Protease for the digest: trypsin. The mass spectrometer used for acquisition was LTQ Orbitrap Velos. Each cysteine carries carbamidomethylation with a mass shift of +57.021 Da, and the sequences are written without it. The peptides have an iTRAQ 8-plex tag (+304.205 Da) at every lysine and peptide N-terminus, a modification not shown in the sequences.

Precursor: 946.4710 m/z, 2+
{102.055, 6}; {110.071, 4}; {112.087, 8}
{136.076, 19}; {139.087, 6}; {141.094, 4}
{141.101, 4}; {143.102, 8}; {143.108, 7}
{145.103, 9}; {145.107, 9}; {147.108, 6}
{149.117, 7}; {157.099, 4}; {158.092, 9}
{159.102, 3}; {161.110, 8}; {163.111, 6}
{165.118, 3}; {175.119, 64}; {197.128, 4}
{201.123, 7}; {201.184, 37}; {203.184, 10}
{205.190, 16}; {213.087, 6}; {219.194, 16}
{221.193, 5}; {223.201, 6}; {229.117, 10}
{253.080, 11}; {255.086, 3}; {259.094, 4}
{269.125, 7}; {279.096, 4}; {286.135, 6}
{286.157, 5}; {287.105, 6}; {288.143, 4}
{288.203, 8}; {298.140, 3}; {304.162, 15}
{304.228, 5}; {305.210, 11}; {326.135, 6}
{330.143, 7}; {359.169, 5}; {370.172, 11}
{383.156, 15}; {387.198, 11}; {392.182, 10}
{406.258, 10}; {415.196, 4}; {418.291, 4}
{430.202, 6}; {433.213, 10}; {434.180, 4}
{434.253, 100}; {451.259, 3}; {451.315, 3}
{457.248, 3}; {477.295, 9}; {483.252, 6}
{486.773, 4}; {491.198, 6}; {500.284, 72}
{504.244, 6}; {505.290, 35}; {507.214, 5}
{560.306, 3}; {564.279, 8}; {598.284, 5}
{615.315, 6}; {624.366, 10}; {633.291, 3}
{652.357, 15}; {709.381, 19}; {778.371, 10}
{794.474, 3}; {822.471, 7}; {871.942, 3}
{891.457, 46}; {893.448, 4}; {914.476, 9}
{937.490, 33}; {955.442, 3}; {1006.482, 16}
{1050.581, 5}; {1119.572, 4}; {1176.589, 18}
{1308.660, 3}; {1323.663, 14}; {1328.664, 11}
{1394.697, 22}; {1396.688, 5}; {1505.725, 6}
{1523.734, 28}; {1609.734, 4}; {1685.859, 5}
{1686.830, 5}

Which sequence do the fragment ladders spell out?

With a charge of 2+, the precursor at m/z 946.4710 amounts to 1890.927 Da as a neutral molecule.

The y-ion series, read from the C-terminus, with a start of 19.018 (water plus a proton):
y1 175.119: +156.101 = R
y2 304.162: +129.043 = E
y4 564.279: +260.117 = a gap (could be L/I + M(+15.99), or P + Y, in either order)
y ion 955.442: +391.163 = residues not identified by this step
Between the last y ion and the whole peptide (MH+): 936.49 = residues not identified by this step

b series | from N-terminus | start H+ (1.007):
b1 434.253: +433.246 = perhaps E, after taking off the terminal +304.21
b2 505.290: +71.037 = A
b3 652.357: +147.067 = F
b4 709.381: +57.024 = G
b5 822.471: +113.090 = L/I
b6 937.490: +115.019 = D
b7 1050.581: +113.091 = L/I
b9 1328.664: +278.083 = a gap (could be D + Y, or M + M(+15.99), in either order)

Result: <433.246>AFGLDL<278.083><260.117>ER, incomplete where a mass is shown. L = Leu or Ile.

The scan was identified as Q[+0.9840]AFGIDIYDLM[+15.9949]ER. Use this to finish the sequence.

433.246 = [+304.2054]-Q[+0.9840] (calculated 433.248)
278.083 = YD (calculated 278.090)
260.117 = LM[+15.9949] (calculated 260.119)
Peptide mass: 1890.934 Da (calculated).

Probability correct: 0.99
Explained peaks: imm. E = 102.055 | imm. R-NH3 = 112.087 | imm. Y = 136.076 | y1-NH3 = 158.092 | y1 = 175.119 | y2 = 304.162 | tag ion = 305.210 | y3-CH4SO = 387.198 | internal DIY = 392.182 | a1 = 406.258 | b1 = 434.253 | a2 = 477.295 | y4-CH4SO = 500.284 | b2 = 505.290 | y4 = 564.279 | a3 = 624.366 | b3 = 652.357 | b4 = 709.381 | y6-CH4SO = 778.371 | a5 = 794.474 | b5 = 822.471 | y7-CH4SO = 891.457 | precursor-CH4SO++ = 914.476 | b6 = 937.490 | y7 = 955.442 | y8-CH4SO = 1006.482 | b7 = 1050.581 | y9-CH4SO = 1119.572 | y10-CH4SO = 1176.589 | b9 = 1328.664 | y12-CH4SO = 1394.697